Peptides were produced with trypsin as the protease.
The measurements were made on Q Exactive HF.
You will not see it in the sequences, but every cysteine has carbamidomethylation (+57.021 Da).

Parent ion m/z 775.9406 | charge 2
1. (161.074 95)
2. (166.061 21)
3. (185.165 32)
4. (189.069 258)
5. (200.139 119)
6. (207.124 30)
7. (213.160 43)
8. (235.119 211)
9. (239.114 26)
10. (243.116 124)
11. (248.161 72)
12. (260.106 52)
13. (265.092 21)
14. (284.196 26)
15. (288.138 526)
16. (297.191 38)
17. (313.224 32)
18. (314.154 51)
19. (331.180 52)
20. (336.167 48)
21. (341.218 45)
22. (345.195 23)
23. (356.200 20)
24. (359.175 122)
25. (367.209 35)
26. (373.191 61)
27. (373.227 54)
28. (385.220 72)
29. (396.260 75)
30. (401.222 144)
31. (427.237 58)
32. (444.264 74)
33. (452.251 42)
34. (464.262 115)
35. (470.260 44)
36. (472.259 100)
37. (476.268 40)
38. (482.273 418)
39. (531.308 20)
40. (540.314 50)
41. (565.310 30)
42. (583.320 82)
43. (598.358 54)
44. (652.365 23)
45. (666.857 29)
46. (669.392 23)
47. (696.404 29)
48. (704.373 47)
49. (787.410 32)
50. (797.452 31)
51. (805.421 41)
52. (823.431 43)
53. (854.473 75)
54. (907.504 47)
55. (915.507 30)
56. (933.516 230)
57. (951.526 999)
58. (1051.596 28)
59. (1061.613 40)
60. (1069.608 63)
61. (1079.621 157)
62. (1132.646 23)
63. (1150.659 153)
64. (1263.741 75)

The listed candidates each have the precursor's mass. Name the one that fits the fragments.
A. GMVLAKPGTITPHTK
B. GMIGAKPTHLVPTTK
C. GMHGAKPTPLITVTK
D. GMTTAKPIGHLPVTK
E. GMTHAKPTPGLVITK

Option A.

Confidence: high, 99%
Interpreted peaks: 951.526 = y9+; 288.138 = b3+; 482.273 = y4+; 189.069 = b2+; 933.516 = y9-H2O+; 235.119 = int. PH; 1079.621 = y10+; 1150.659 = y11+; 401.222 = b4+; 200.139 = int. AK; 464.262 = y4-H2O+; 472.259 = b5+; 161.074 = a2+; 583.320 = y5+; 1263.741 = y12+; 854.473 = y8+; 444.264 = a5+; 248.161 = y2+; 385.220 = y3+; 1069.608 = b11+; 373.227 = a4+; 540.314 = y10++; 336.167 = int. TPH; 470.260 = int. PGTIT; 213.160 = int. VL; 1061.613 = y10-H2O+; 476.268 = y9++; 297.191 = int. AKP; 367.209 = y3-H2O+; 185.165 = int. VL-CO; 313.224 = int. LAK; 797.452 = y7+; 565.310 = y5-H2O+; 207.124 = int. PH-CO; 696.404 = y6+; 1051.596 = b11-H2O+; 284.196 = int. VLA; 239.114 = int. HT; 652.365 = b13++; 1132.646 = y11-H2O+; 531.308 = y10-H2O++